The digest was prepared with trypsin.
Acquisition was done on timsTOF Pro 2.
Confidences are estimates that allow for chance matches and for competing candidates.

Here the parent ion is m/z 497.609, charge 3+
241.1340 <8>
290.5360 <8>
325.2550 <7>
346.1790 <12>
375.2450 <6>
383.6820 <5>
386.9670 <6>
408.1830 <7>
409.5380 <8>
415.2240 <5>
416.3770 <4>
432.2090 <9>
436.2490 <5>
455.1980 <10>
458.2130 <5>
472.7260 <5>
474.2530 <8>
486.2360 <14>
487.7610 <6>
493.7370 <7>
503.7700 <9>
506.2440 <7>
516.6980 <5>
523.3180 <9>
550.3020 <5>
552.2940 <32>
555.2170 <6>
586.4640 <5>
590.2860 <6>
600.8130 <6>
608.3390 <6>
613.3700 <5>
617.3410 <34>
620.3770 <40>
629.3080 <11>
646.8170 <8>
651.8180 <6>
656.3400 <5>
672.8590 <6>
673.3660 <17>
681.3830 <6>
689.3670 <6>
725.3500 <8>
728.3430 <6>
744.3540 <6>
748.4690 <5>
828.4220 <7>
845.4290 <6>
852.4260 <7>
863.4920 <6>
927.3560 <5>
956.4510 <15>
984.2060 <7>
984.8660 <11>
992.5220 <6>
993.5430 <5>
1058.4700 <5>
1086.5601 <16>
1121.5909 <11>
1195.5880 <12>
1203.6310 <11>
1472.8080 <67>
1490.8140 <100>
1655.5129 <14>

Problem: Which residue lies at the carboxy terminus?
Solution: That is lysine (K).

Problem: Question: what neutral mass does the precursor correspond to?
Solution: 1489.805 Da; that is (m/z − 1.00728) times 3.

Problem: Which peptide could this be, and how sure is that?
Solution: EKLQEDKPTFKK 99%

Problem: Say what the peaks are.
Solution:
* 1490.8140 = parent
* 620.3770 = y5
* 617.3410 = y10(2+)
* 552.2940 = y9-NH3(2+)
* 523.3180 = y4
* 725.3500 = b6-H2O
* 992.5220 = y8
* 608.3390 = y10-H2O(2+)
* 863.4920 = y7
* 487.7610 = y8-H2O(2+)
* 681.3830 = y11(2+)
* 672.8590 = b11(2+)
* 748.4690 = y6

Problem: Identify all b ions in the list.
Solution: b11.

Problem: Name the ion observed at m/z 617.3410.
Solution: That's y10(2+) at m/z 617.3410, in other words the last 10 residues (LQEDKPTFKK), charge 2+.

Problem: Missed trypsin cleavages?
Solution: 2, after K2 and K11.

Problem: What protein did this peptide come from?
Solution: Caldesmon (CALD1, Q05682), residues 449 to 460.